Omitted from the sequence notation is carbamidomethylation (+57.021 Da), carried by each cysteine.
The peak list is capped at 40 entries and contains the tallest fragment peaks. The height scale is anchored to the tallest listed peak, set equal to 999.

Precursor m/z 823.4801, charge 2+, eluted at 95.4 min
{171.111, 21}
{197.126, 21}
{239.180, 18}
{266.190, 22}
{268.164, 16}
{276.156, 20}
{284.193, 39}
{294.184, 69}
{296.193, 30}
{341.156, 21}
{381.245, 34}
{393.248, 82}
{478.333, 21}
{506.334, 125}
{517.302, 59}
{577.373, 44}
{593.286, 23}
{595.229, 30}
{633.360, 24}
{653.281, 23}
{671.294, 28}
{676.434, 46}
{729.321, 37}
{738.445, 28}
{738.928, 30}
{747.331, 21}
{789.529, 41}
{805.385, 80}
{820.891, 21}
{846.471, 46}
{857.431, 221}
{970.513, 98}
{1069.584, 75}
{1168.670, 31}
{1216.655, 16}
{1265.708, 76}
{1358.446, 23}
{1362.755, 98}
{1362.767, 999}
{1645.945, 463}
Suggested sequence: GLLPPVVLPQDLQEK
ID confidence: very high, 99%
Runners-up: none close
Mods: none
Mass error: +0.4 ppm
Order taken from the database: G1-L2, P9-D11, L12-Q13, E14-K15
Peak identities:
171.111	b2
197.126	internal PV
266.190	b3-H2O
276.156	y2
284.193	b3
381.245	b4
393.248	internal PPVV
506.334	internal PPVVL
517.302	y4
577.373	b6
633.360	y11 2+
676.434	b7
789.529	b8
857.431	y7
970.513	y8
1069.584	y9
1168.670	y10
1265.708	y11
1362.767	y12
1645.945	parent

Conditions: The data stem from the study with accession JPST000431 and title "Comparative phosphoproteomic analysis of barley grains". Conditions of this sample: organism: Hordeum vulgare; material: seed embryo; extract: phosphopeptide enrichment (HAMMOC). Proteins were cut into peptides with trypsin. For these measurements the instrument was TripleTOF 5600.